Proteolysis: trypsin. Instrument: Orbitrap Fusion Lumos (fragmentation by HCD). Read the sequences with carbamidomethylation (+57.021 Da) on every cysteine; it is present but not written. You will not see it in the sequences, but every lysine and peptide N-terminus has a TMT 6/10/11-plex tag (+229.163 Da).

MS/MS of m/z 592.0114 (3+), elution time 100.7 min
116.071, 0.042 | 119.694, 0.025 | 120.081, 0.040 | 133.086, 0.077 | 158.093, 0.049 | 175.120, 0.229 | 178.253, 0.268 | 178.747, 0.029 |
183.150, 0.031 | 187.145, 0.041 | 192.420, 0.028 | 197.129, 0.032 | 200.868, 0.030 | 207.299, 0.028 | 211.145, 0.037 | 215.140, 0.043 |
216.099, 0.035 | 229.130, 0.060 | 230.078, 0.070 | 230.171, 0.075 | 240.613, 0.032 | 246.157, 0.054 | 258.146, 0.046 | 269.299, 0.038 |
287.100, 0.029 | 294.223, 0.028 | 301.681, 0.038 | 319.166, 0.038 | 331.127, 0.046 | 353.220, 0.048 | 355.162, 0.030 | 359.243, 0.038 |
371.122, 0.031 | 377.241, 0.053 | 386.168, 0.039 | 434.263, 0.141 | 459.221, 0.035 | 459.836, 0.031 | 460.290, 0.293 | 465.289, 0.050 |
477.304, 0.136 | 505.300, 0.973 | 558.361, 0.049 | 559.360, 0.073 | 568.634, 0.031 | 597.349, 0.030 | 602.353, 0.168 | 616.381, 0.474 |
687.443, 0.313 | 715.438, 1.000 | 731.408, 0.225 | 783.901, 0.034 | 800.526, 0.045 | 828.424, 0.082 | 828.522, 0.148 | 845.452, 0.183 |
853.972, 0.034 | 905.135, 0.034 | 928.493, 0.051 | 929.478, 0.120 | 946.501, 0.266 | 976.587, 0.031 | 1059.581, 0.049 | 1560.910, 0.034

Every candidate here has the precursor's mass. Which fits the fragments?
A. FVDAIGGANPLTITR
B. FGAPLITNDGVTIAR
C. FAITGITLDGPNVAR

Choice B, FGAPLITNDGVTIAR.

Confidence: very strong, 99%
Annotation:
m/z 120.081: Imm-F
m/z 158.093: y1-NH3+
m/z 175.120: y1+
m/z 183.150: PL-CO internal
m/z 187.145: IT-CO internal
m/z 197.129: IT-H2O internal
m/z 211.145: PL internal
m/z 215.140: IT internal
m/z 216.099: TN internal
m/z 229.130: y2-NH3+
m/z 230.078: ND internal
m/z 230.171: intact tag
m/z 246.157: y2+
m/z 258.146: GVT internal
m/z 287.100: NDG internal
m/z 331.127: TND internal
m/z 359.243: y3+
m/z 377.241: b1+
m/z 386.168: NDGV internal
m/z 434.263: b2+
m/z 460.290: y4+
m/z 477.304: a3+
m/z 505.300: b3+
m/z 559.360: y5+
m/z 602.353: b4+
m/z 616.381: y6+
m/z 687.443: a5+
m/z 715.438: b5+
m/z 731.408: y7+
m/z 800.526: a6+
m/z 828.424: y8-NH3+
m/z 828.522: b6+
m/z 845.452: y8+
m/z 928.493: y9-H2O+
m/z 929.478: y9-NH3+
m/z 946.501: y9+
m/z 1059.581: y10+